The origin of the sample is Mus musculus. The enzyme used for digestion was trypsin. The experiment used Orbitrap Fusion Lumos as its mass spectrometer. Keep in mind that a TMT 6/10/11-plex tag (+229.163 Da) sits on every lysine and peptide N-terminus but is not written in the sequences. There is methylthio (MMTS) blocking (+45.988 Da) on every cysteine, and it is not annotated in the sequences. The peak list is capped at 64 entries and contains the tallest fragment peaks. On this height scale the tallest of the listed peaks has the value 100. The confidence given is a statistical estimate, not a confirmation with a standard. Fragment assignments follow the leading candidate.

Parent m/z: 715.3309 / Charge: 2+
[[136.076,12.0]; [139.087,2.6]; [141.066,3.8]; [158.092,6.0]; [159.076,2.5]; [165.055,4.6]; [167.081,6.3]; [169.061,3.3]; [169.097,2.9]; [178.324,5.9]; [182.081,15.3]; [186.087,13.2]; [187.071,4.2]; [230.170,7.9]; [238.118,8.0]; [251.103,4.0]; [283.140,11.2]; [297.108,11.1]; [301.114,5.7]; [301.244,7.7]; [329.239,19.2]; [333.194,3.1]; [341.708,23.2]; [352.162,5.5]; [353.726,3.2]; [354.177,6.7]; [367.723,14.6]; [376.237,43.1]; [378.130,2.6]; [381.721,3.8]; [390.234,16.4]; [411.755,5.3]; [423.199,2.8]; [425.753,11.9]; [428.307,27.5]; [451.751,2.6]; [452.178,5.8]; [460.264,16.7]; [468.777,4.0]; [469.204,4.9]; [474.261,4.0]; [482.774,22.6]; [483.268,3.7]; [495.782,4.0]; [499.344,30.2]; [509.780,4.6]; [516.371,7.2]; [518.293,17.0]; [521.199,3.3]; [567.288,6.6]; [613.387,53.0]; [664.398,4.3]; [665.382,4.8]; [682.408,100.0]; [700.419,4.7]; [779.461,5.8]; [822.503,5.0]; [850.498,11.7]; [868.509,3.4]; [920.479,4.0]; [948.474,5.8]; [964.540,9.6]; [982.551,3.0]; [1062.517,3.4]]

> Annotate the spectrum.
182.08 = y1 +Y, 297.11 = y2 +D, 329.24 = b1 +V, 428.31 = b2 +V, 499.34 = b3 +A, 613.39 = b4 +N, 948.47 = b7 +S[Phospho]PA, 1062.52 = b8 +N, 682.41 = b5-H3PO4, 779.46 = b6-H3PO4, 850.50 = b7-H3PO4, 964.54 = b8-H3PO4, 301.24 = a1, 920.48 = a7, 158.09 = internal-AN-CO, 159.08 = internal-AD-CO, 169.10 = internal-PA, 186.09 = internal-AN, 187.07 = internal-AD, 283.14 = internal-PAN, 301.11 = internal-NAD, 354.18 = internal-PANA, 469.20 = internal-PANAD, 136.08 = Imm-Y, 230.17 = whole tag

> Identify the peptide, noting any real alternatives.
VVANS[Phospho]PANADY (almost certain, 99%)

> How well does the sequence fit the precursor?
The m/z calculates to 715.3317, so the error is -1.2 ppm.